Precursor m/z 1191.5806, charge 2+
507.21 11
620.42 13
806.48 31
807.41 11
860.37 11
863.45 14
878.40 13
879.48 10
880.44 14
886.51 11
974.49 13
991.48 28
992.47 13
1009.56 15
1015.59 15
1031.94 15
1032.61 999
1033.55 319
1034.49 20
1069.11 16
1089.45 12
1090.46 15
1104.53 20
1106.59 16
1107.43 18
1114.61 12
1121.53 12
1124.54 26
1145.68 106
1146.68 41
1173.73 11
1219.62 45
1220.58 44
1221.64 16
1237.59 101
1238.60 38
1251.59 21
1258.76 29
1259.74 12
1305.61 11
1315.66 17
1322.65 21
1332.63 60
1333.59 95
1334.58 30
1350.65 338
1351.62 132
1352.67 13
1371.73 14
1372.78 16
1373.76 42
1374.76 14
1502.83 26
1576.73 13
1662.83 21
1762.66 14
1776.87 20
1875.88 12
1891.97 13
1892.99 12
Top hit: VFIMDNC(+57.02)EDLIPEWLNFVK (near certain)
Modified residues: carbamidomethylation on C7 | Molecular formula: C110H164N24O31S2 | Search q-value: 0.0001 | Protein match: Histidine kinase/HSP90-like ATPase domain-containing protein (CHLRE_09g386750v5, A8J1U1) | Residues: 341-359 | Precursor neutral mass: 2381.147 Da | Residues the ladder does not order: V1-D5, P12-E13, N16-K19
Peak assignments: 620.42 -> y5 | 806.48 -> y6 | 807.41 -> y6 M+1 | 991.48 -> b8-H2O | 1032.61 -> y8 | 1033.55 -> y8 M+1 | 1124.54 -> b9 | 1145.68 -> y9 | 1146.68 -> y9 M+1 | 1219.62 -> b10-H2O | 1237.59 -> b10 | 1238.60 -> b10 M+1 | 1258.76 -> y10 | 1259.74 -> y10 M+1 | 1322.65 -> a11 | 1332.63 -> b11-H2O | 1333.59 -> b11-NH3 | 1334.58 -> b11-NH3 M+1 | 1350.65 -> b11 | 1351.62 -> b11 M+1 | 1373.76 -> y11 | 1374.76 -> y11 M+1 | 1502.83 -> y12 | 1576.73 -> b13 | 1662.83 -> y13 | 1776.87 -> y14 | 1875.88 -> b15

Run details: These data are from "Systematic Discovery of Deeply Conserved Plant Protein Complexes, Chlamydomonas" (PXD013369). Taxonomy: Chlamydomonas reinhardtii. Sample conditions: run type: fraction series; material: whole cells; fraction: 50. Proteins were proteolysed with trypsin. Peptide fragmentation: CID. The fragment scans are low resolution (about ±0.5 m/z).